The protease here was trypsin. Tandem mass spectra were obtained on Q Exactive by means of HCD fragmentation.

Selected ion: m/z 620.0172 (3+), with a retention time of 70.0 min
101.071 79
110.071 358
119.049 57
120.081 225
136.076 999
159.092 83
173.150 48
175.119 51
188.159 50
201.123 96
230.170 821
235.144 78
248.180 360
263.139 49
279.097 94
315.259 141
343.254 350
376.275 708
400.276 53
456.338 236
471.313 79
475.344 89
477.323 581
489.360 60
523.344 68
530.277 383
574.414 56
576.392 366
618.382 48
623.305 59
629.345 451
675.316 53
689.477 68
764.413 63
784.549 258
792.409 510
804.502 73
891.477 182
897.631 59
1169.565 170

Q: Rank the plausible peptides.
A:
  (tmt)-GQDVYVYDIVTK(tmt), very high, 99%

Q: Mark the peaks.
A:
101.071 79 Imm-Q
110.071 358 ?
119.049 57 ?
120.081 225 ?
136.076 999 Imm-Y
159.092 83 ?
173.150 48 ?
175.119 51 ?
188.159 50 ?
201.123 96 int(VT)
230.170 821 tag ion
235.144 78 int(VY-28)
248.180 360 ?
263.139 49 int(VY)
279.097 94 int(YD)
315.259 141 ?
343.254 350 ?
376.275 708 y1
400.276 53 ?
456.338 236 ?
471.313 79 ?
475.344 89 ?
477.323 581 y2
489.360 60 ?
523.344 68 ?
530.277 383 b3
574.414 56 ?
576.392 366 y3
618.382 48 ?
623.305 59 ?
629.345 451 b4
675.316 53 ?
689.477 68 y4
764.413 63 a5
784.549 258 ?
792.409 510 b5
804.502 73 y5
891.477 182 b6
897.631 59 ?
1169.565 170 b8

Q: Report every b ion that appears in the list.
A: b3, b4, b5, b6 and b8.

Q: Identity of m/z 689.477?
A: Ion y4 is the peak at m/z 689.477: the last 4 residues (IVTK), charge 1+.

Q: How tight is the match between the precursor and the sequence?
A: The calculated value is m/z 620.0169, and the resulting error is +0.4 ppm.

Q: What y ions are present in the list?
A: y1, y2, y3, y4 and y5.